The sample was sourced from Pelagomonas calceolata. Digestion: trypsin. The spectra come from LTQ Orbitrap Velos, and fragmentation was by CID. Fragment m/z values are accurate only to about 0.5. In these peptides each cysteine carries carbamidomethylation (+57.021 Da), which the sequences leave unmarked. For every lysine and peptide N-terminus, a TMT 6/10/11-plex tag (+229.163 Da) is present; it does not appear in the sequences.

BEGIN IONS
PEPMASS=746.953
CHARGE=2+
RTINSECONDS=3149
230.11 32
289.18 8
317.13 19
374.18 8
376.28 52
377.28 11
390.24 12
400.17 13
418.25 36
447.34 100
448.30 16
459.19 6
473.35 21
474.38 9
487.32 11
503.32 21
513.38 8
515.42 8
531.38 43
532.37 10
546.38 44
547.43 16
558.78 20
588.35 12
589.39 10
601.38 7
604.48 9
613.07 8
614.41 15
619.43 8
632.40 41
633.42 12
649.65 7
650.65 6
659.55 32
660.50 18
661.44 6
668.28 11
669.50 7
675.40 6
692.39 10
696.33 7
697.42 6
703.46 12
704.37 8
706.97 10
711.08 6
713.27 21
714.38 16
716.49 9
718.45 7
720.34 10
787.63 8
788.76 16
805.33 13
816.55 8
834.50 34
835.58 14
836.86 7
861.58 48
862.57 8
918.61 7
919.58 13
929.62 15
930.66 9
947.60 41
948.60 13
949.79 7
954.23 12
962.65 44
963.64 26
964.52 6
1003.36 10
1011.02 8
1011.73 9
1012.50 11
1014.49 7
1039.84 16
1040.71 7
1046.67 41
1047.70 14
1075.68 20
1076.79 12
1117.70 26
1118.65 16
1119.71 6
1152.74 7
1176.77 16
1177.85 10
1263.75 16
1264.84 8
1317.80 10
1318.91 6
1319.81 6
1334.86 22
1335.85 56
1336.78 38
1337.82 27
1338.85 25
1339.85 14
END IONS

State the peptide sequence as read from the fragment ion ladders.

The neutral mass calculated from the precursor m/z 746.953 and charge 2+ is 1491.891 Da.

y series | from C-terminus | start H2O + H+ (19.018):
y1 376.28: +357.26 = K(+229.16)
y2 447.34: +71.06 = A
y3 546.38: +99.04 = V
y4 659.55: +113.17 = L/I
y6 861.58: +202.03 = a gap, perhaps A + M, or D + S, or T + T
y7 962.65: +101.07 = T
y8 1075.68: +113.03 = L/I
y9 1176.77: +101.09 = T
Step from the last y ion to MH+: 316.13 = S with the terminal +229.16

b series, N-terminal residue first, counted from a proton (1.007):
b1 317.13: +316.12 = S with the terminal +229.16
b2 418.25: +101.12 = T
b3 531.38: +113.13 = L/I
b4 632.40: +101.02 = T
b6 834.50: +202.10 = a gap, perhaps A + M, or D + S, or T + T
b7 947.60: +113.10 = L/I
b8 1046.67: +99.07 = V
b9 1117.70: +71.03 = A
Last b -> MH+ - H2O (whole peptide): 357.19 = K(+229.16)

Partial sequence: STLT<gap 202.10>LVAK. Mass does not tell L from I, so L stands for either.

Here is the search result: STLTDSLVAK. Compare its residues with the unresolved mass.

The gap of 202.10 is DS, calculated 202.059.
Whole peptide: calculated 1491.891 Da, measured 1491.891.

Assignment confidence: very high, 99%
Identified fragments:
y1 376.28
y2 447.34
y3 546.38
y4 659.55
y6 861.58
y7 962.65
y8 1075.68
y9 1176.77
b1 317.13
b2 418.25
b3 531.38
b4 632.40
b6 834.50
b7 947.60
b8 1046.67
b9 1117.70
b3-H2O 513.38
b4-H2O 614.41
b6-H2O 816.55
b7-H2O 929.62
a1 289.18
a2 390.24
a3 503.32
a4 604.48
a7 919.58
y1 M+1 377.28
y2 M+1 448.30
b3 M+1 532.37
y3 M+1 547.43
b4 M+1 633.42
y4 M+1 660.50
b6 M+1 835.58
y6 M+1 862.57
b7-H2O M+1 930.66
b7 M+1 948.60
y7 M+1 963.64
b8 M+1 1047.70
y8 M+1 1076.79
b9 M+1 1118.65
y9 M+1 1177.85